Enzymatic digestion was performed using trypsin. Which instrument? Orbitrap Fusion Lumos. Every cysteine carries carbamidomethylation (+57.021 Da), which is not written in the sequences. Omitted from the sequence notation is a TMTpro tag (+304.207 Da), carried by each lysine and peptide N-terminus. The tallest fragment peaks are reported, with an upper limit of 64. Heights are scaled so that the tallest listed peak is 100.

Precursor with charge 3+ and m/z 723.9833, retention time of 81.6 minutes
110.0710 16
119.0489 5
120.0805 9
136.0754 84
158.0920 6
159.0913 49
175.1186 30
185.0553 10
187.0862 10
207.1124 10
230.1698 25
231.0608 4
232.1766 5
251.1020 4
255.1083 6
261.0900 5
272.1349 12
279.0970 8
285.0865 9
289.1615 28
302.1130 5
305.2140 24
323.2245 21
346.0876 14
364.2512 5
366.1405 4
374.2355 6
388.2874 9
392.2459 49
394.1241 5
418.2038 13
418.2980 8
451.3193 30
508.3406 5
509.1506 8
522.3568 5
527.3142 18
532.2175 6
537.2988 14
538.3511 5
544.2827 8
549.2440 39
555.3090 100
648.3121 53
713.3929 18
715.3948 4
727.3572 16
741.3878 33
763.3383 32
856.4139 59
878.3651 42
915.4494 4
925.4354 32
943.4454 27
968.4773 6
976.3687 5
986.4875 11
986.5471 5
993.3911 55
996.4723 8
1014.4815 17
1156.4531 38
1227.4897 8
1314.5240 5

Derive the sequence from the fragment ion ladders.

Precursor (3+) at m/z 723.9833: neutral mass 2168.928 Da.

y fragments, read from the C-terminus, starting with one water and one proton (19.018):
y1 175.1186: +156.1008 = R
y2 289.1615: +114.0429 = N
y3 418.2038: +129.0423 = E
y4 549.2440: +131.0402 = M
y5 648.3121: +99.0681 = V
y6 763.3383: +115.0262 = D
y7 878.3651: +115.0268 = D
y8 993.3911: +115.0260 = D
y9 1156.4531: +163.0620 = Y
y10 1227.4897: +71.0366 = A
y11 1314.5240: +87.0343 = S
Between the last y ion and the whole peptide (MH+): 855.41 = a stretch of undetermined residues

b ladder (N-terminus first), start = proton (1.007):
b1 392.2459: +391.2386 = S with the terminal +304.21
b2 555.3090: +163.0631 = Y
b3 741.3878: +186.0788 = W
b4 856.4139: +115.0261 = D
b5 943.4454: +87.0315 = S
b6 1014.4815: +71.0361 = A

Peptide: SYWDSAYDDDVMENR | calculated mass: 2168.928 Da.

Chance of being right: 99%
Ions assigned: 136.0754 (immonium Y) | 158.0920 (y1-NH3) | 159.0913 (immonium W) | 175.1186 (y1) | 231.0608 (int DD) | 251.1020 (int YD-CO) | 261.0900 (int ME) | 272.1349 (y2-NH3) | 279.0970 (int YD) | 289.1615 (y2) | 302.1130 (int WD) | 305.2140 (intact tag) | 346.0876 (int DDD) | 364.2512 (a1) | 392.2459 (b1) | 394.1241 (int YDD) | 418.2038 (y3) | 509.1506 (int YDDD) | 527.3142 (a2) | 532.2175 (y4-NH3) | 537.2988 (b2-H2O) | 549.2440 (y4) | 555.3090 (b2) | 648.3121 (y5) | 713.3929 (a3) | 741.3878 (b3) | 763.3383 (y6) | 856.4139 (b4) | 878.3651 (y7) | 915.4494 (a5) | 925.4354 (b5-H2O) | 943.4454 (b5) | 976.3687 (y8-NH3) | 986.4875 (a6) | 993.3911 (y8) | 996.4723 (b6-H2O) | 1014.4815 (b6) | 1156.4531 (y9) | 1227.4897 (y10) | 1314.5240 (y11)